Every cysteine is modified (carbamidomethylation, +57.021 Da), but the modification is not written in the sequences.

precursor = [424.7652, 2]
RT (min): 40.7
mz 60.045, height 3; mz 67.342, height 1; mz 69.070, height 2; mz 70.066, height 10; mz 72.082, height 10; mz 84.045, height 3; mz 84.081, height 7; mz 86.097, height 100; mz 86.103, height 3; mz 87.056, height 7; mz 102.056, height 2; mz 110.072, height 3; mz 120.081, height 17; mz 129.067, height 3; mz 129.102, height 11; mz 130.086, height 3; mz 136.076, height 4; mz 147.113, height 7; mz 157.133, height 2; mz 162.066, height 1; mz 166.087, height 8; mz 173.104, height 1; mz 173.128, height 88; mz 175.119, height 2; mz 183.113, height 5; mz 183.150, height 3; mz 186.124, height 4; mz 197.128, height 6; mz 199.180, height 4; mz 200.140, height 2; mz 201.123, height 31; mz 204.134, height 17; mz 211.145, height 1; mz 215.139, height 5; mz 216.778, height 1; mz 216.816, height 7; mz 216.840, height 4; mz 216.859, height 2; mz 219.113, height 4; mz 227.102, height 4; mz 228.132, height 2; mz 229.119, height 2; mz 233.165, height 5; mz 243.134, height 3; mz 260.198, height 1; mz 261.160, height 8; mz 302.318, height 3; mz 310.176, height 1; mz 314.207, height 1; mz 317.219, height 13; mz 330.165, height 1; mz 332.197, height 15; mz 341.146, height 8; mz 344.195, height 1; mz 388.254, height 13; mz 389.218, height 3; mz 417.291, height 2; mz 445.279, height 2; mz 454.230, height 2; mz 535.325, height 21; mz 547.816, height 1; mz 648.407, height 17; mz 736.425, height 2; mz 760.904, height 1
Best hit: SLIFALGK (confident, 99%)
Modified residues: none
Mass error: -1.1 ppm
Bonds covered: 6 of 7
Measured neutral mass: 847.516 Da
Residues whose order the peaks leave open: S1-L2
Ion assignments:
mz 60.045, height 3, annotation a1; mz 67.342, height 1, annotation none; mz 69.070, height 2, annotation none; mz 70.066, height 10, annotation none; mz 72.082, height 10, annotation none; mz 84.045, height 3, annotation none; mz 84.081, height 7, annotation K-NH3 immonium; mz 86.097, height 100, annotation L/I immonium; mz 86.103, height 3, annotation none; mz 87.056, height 7, annotation none; mz 102.056, height 2, annotation none; mz 110.072, height 3, annotation none; mz 120.081, height 17, annotation F immonium; mz 129.067, height 3, annotation none; mz 129.102, height 11, annotation y1-H2O; mz 130.086, height 3, annotation y1-NH3; mz 136.076, height 4, annotation none; mz 147.113, height 7, annotation y1; mz 157.133, height 2, annotation none; mz 162.066, height 1, annotation none; mz 166.087, height 8, annotation none; mz 173.104, height 1, annotation none; mz 173.128, height 88, annotation a2; mz 175.119, height 2, annotation none; mz 183.113, height 5, annotation b2-H2O; mz 183.150, height 3, annotation none; mz 186.124, height 4, annotation y2-H2O; mz 197.128, height 6, annotation none; mz 199.180, height 4, annotation none; mz 200.140, height 2, annotation none; mz 201.123, height 31, annotation b2; mz 204.134, height 17, annotation y2; mz 211.145, height 1, annotation none; mz 215.139, height 5, annotation none; mz 216.778, height 1, annotation none; mz 216.816, height 7, annotation none; mz 216.840, height 4, annotation none; mz 216.859, height 2, annotation none; mz 219.113, height 4, annotation internal-FA; mz 227.102, height 4, annotation none; mz 228.132, height 2, annotation none; mz 229.119, height 2, annotation none; mz 233.165, height 5, annotation internal-IF-CO; mz 243.134, height 3, annotation none; mz 260.198, height 1, annotation none; mz 261.160, height 8, annotation internal-IF; mz 302.318, height 3, annotation none; mz 310.176, height 1, annotation none; mz 314.207, height 1, annotation b3; mz 317.219, height 13, annotation y3; mz 330.165, height 1, annotation none; mz 332.197, height 15, annotation internal-IFA; mz 341.146, height 8, annotation none; mz 344.195, height 1, annotation none; mz 388.254, height 13, annotation y4; mz 389.218, height 3, annotation internal-FALG; mz 417.291, height 2, annotation none; mz 445.279, height 2, annotation internal-LIFA; mz 454.230, height 2, annotation none; mz 535.325, height 21, annotation y5; mz 547.816, height 1, annotation none; mz 648.407, height 17, annotation y6; mz 736.425, height 2, annotation none; mz 760.904, height 1, annotation none

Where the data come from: Source organism: Giardia duodenalis assemblage B. The study tests how stable transfection with a plasmid expressing a foreign gene (E. coli glucuronidase A, GusA, with a puromycin resistance marker) changes the whole proteome of Giardia lamblia WBC6 trophozoites. Untransfected and GusA-transfected trophozoites were compared by label-free shotgun proteomics with three biological replicates each and three repeat injections. Sample details: strain: WBC6; material: trophozoites; genotype: wild type (untransfected); medium: modified TYI-S-33. Protease for the digest: trypsin. MS/MS on Q Exactive HF, fragmentation by HCD.